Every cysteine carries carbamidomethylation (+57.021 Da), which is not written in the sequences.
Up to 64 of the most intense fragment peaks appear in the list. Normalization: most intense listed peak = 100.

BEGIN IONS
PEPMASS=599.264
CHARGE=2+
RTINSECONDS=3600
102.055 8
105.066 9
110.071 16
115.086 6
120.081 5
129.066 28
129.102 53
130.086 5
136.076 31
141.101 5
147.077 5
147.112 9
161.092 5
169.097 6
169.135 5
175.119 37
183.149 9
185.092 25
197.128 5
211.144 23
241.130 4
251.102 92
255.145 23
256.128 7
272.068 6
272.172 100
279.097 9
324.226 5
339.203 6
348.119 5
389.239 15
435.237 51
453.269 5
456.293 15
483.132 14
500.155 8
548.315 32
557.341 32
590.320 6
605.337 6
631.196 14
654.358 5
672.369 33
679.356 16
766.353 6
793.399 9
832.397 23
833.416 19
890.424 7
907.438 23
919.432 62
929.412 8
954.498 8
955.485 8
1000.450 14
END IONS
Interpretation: DYSCDTALPR - 99%
Mods: only the fixed ones | Formula: C49H76N14O19S | Calculated monoisotopic mass: 1196.5132 Da | Bonds covered: 7 of 9 | Stretches of unproven order: D1-Y2, A7-L8
Peak identities: 175.119: y(1) | 272.172: y(2) | 456.293: y(4) | 557.341: y(5) | 672.369: y(6) | 832.397: y(7) | 919.432: y(8) | 279.097: b(2) | 255.145: y(2)-NH3 | 654.358: y(6)-H2O | 348.119: b(3)-H2O | 251.102: a(2) | 183.149: internal LP-CO | 211.144: internal LP | 136.076: imm Y

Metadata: Proteins were proteolysed with trypsin. Spectrometer: Q Exactive.